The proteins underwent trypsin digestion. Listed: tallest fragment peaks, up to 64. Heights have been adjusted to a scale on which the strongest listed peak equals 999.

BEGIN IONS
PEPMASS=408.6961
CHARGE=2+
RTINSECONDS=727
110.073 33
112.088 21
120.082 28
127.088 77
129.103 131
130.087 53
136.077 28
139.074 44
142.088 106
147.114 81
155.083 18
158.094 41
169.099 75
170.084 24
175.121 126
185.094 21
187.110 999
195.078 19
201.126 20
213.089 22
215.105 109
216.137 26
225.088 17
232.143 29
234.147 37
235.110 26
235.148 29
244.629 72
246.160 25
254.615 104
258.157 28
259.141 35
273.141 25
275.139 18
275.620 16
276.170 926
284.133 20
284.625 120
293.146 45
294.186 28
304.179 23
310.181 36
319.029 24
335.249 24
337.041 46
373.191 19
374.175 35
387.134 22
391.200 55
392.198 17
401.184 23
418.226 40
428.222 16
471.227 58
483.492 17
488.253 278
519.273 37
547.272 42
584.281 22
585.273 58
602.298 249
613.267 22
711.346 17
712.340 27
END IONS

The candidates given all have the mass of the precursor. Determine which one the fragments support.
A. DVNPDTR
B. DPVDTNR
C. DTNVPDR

A
Count the b and y ions that match: 7 for A, 2 for B and 1 for C.

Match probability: 98%
Ions assigned:
mz,ion
175.121,y1
276.170,y2
391.200,y3
488.253,y4
244.629,y4^2
602.298,y5
215.105,b2
158.094,y1-NH3
258.157,y2-H2O
259.141,y2-NH3
373.191,y3-H2O
374.175,y3-NH3
471.227,y4-NH3
584.281,y5-H2O
585.273,y5-NH3
187.110,a2
185.094,int(PD-CO)
213.089,int(PD)
112.088,immonium R-NH3